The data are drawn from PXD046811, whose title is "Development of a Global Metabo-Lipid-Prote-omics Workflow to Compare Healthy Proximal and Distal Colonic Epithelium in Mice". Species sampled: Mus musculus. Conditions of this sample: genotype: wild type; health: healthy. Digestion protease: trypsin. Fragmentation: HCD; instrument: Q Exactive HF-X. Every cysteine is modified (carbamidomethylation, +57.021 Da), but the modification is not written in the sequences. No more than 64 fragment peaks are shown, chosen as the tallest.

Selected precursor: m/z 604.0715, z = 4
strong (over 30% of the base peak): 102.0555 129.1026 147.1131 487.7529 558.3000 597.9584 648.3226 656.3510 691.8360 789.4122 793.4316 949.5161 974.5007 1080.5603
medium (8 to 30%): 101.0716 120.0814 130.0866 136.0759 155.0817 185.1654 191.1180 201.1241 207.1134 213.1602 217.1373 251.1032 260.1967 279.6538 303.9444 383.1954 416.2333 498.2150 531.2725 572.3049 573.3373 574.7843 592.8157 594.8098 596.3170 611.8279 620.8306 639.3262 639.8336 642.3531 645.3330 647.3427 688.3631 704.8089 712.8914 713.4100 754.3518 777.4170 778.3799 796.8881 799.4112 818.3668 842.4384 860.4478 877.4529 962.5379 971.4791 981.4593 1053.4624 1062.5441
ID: GADKTVKGPDGLTALEATDNQAIK
Match probability: 90%
Alternative assignments: none found
Molecular formula: C102H173N29O38
Calculated mass: 2412.2496 Da
Mass error: +3.0 ppm
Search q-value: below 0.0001
Source protein: Myotrophin (Mtpn, P62774)
Organism: Mus musculus
Observed mass: 2412.257 Da
Peaks accounted for: 101.0716 is a_2; 102.0555 is immonium E; 129.1026 is y_1-H2O; 130.0866 is y_1-NH3; 147.1131 is y_1; 260.1967 is y_2; 383.1954 is PDGL internal; 572.3049 is b_6; 573.3373 is y_5; 611.8279 is b_13-H2O 2+; 620.8306 is b_13 2+; 647.3427 is b_14-H2O 2+; 656.3510 is b_14 2+; 688.3631 is y_6; 712.8914 is b_15 2+; 777.4170 is b_16 2+; 789.4122 is y_7; 842.4384 is y_8-H2O; 860.4478 is y_8; 971.4791 is y_9-H2O
Probable co-eluting peptide: KMGVPYCIIK/2 at m/z 604.83, with 416.2333 is b_4; 793.4316 is y_6; 949.5161 is y_8; 1062.5441 is b_9; 1080.5603 is y_9